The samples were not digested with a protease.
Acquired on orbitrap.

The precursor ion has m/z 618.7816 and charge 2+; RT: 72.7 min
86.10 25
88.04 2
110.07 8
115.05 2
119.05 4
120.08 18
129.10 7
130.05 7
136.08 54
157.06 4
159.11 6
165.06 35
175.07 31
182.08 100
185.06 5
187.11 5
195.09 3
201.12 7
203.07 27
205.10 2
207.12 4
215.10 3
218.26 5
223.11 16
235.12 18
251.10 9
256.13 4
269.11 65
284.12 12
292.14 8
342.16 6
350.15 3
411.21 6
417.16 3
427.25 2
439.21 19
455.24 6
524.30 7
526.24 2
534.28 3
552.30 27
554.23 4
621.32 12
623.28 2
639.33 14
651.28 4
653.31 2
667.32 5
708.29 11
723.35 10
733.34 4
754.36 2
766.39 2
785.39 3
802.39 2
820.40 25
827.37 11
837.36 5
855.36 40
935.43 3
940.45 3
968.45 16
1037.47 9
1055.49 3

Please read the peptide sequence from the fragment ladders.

The precursor ion (m/z 618.7816, charge 2+) has a neutral mass of 1235.549 Da.

y series read C-terminus first; origin at water plus a proton (19.018):
y1 182.08: +163.06 = Y
y2 269.11: +87.03 = S
y? 723.35: +454.24 = a gap (residues unknown)
y? 820.40: +97.05 = P
y? 935.43: +115.03 = D
From the final y ion to the full peptide (MH+): 301.13 = a mass that would fit D + W

For the b series, read from the N-terminus and start from a proton (1.007):
b2 203.07: +202.06 = a mass that would fit A + M, or C + V, or D + S
b4 417.16: +214.09 = a mass that would fit D + V
b6 651.28: +234.12 = a mass that would fit A + Y, or F + S, or H + P
b7 708.29: +57.01 = G
b8 855.36: +147.07 = F
b9 968.45: +113.09 = L/I
b10 1055.49: +87.04 = S
Gap from the last b ion to MH+ - H2O: 163.06 = Y

Given the precursor mass, the b ion at 203.07 and the y ion at 935.43 break bonds that are 99.06 apart: V
Given the precursor mass, the b ion at 651.28 and the y ion at 723.35 break bonds that are 137.07 apart: H

Together the steps give <gap 202.06>VDPHGFLSY, with each open stretch written as its mass. Any L could be I.

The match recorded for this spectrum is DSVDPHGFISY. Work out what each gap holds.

DS weighs 202.059, for the gap of 202.06.
Total: 1235.546 Da calculated, 1235.549 Da from the precursor.

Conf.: confident, 99%
What each peak is: y1 at 182.08, y2 at 269.11, Y immonium at 136.08, b8 at 855.36, a2 at 175.07, internal PHGFI at 552.30, b2 at 203.07, y7 at 820.40, L/I immonium at 86.10, internal PHGF at 439.21, F immonium at 120.08, internal PH at 235.12, b9 at 968.45, internal PHGFIS at 639.33, b3-H2O at 284.12, b7 at 708.29, a8 at 827.37, y6 at 723.35, b10-H2O at 1037.47, y2-H2O at 251.10, internal PHG at 292.14, H immonium at 110.07, internal IS at 201.12, internal SV-CO at 159.11, internal HGF at 342.16, internal HGFI at 455.24, internal SV at 187.11, b2-H2O at 185.06, b8-H2O at 837.36, internal PH-CO at 207.12, b6 at 651.28, y8 at 935.43, b4 at 417.16, internal DPH at 350.15, internal HG at 195.09, internal VD at 215.10, a9 at 940.45, b10 at 1055.49, a6 at 623.28, internal GF at 205.10, a1 at 88.04, y7-H2O at 802.39